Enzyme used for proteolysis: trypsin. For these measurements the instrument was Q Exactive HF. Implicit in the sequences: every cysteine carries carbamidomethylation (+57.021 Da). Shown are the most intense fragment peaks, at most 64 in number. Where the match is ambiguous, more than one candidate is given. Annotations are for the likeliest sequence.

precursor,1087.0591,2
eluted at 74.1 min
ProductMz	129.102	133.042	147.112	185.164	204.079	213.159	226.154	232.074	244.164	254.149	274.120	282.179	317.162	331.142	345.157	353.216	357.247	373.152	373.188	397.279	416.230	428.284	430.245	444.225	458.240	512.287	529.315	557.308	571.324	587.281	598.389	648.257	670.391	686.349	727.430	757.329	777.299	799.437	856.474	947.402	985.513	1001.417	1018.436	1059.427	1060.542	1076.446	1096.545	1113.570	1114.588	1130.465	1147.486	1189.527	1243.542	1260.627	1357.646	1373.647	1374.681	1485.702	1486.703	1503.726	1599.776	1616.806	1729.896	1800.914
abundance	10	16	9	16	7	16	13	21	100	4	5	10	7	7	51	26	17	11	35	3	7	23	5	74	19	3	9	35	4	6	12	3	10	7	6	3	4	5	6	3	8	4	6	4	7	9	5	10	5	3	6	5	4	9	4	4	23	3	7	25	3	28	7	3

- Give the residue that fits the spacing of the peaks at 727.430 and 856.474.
  That is a gap of 129.044, so it matches glutamate (E) (residue mass 129.043).

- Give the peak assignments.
  147.11 → y1
244.16 → y2
357.25 → y3
428.28 → y4
598.39 → y6
727.43 → y7
856.47 → y8
985.51 → y9
1113.57 → y10
1374.68 → y12
1503.73 → y13
1616.81 → y14
1729.90 → y15
1800.91 → y16
213.16 → b2
373.19 → b3
444.23 → b4
557.31 → b5
670.39 → b6
799.44 → b7
1060.54 → b9
129.10 → y1-H2O
226.15 → y2-H2O
1096.55 → y10-NH3
1357.65 → y12-NH3
1485.70 → y13-H2O
1486.70 → y13-NH3
1599.78 → y14-NH3
185.16 → a2
416.23 → a4
529.32 → a5
204.08 → int(CA-CO)
232.07 → int(CA)
274.12 → int(IC)
282.18 → int(AIP)
345.16 → int(ICA)
458.24 → int(ICAI)
133.04 → Imm-C(cam)

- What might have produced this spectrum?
  VICAILENFQEEEGIAIPK
Match confidence: confident, 99%
Other candidates: none found

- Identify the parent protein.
  serine--tRNA ligase (LOC116300296, A0A6P8IA72, Actinia tenebrosa), residues 433 to 451.

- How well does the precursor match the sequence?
  Error -4.6 ppm vs. calculated m/z 1087.0641.

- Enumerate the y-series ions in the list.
  y1, y2, y3, y4, y6, y7, y8, y9, y10, y12, y13, y14, y15 and y16.

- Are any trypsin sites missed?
  No, none.